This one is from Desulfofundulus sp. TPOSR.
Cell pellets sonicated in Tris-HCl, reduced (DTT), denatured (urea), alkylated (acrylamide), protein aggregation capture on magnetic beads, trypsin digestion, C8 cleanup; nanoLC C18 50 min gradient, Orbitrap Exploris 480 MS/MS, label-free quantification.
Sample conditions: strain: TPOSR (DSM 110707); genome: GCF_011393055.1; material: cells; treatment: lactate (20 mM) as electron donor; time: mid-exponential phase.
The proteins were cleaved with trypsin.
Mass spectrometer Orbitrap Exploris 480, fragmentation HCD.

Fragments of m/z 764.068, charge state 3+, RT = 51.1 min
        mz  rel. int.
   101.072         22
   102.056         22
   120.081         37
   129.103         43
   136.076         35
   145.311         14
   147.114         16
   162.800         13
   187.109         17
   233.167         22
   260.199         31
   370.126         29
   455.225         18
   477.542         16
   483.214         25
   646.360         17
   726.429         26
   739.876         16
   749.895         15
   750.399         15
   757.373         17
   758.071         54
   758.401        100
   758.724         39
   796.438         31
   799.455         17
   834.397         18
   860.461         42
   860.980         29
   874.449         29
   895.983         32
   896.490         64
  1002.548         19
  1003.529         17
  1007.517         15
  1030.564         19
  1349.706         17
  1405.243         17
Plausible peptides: {"QEELAQLEAYLKDLQEEIK": "almost certain, 99%"}
Chemical formula: C101H164N24O36
Theoretical neutral mass: 2289.1740 Da
Explained intensity: 63%
Backbone bonds with an ion: 9 of 18
Neutral mass: 2289.182 Da
Fragment annotation: 101.072 is a1, 102.056 is immonium E, 129.103 is y1-H2O, 136.076 is immonium Y, 147.114 is y1, 260.199 is y2, 370.126 is b3-NH3, 483.214 is b4-NH3, 739.876 is y12++, 757.373 is b13-H2O++, 758.071 is parent-H2O+++, 758.401 is parent-NH3+++, 796.438 is y13++, 860.461 is y14++, 874.449 is y7, 895.983 is y15++, 896.490 is y15++ isotope, 1002.548 is y8, 1349.706 is y11